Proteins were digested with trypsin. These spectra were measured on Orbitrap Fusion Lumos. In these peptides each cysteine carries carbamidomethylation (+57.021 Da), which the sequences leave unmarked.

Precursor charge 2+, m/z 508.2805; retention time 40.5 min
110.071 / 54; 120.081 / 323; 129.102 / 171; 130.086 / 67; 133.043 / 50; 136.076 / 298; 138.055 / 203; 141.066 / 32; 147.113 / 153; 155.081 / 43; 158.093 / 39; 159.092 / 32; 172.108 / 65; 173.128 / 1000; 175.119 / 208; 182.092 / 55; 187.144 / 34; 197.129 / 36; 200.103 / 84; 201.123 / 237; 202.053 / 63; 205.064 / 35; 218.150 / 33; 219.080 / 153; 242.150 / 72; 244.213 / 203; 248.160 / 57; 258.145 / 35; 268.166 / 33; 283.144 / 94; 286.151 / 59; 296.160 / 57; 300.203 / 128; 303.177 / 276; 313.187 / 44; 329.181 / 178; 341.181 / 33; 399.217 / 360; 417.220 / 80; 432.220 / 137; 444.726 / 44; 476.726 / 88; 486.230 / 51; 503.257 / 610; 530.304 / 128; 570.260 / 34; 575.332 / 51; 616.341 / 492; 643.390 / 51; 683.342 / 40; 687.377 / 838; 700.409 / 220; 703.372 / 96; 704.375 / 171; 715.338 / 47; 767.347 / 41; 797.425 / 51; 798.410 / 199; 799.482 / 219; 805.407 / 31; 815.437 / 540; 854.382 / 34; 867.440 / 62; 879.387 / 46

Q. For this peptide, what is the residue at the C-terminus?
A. Arginine, written R.

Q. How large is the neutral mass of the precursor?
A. M = (m/z − 1.00728) × 2 = 1014.546 Da.

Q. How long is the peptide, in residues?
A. 9 residues in total.

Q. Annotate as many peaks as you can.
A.
mz,ion
175.119,y1
303.177,y2
432.220,y3
503.257,y4
616.341,y5
687.377,y6
815.437,y7
201.123,b2
329.181,b3
158.093,y1-17
286.151,y2-17
486.230,y4-17
797.425,y7-18
798.410,y7-17
399.217,y7-18^2+
173.128,a2
172.108,internal QA-28
200.103,internal QA
242.150,internal LQ
313.187,internal LQA

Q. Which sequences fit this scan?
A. SLQAIAEQR (prob. 0.99)

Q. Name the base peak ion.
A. The peak at m/z 173.128 belongs to a2, i.e. the first 2 residues (SL), charge 1+, minus CO.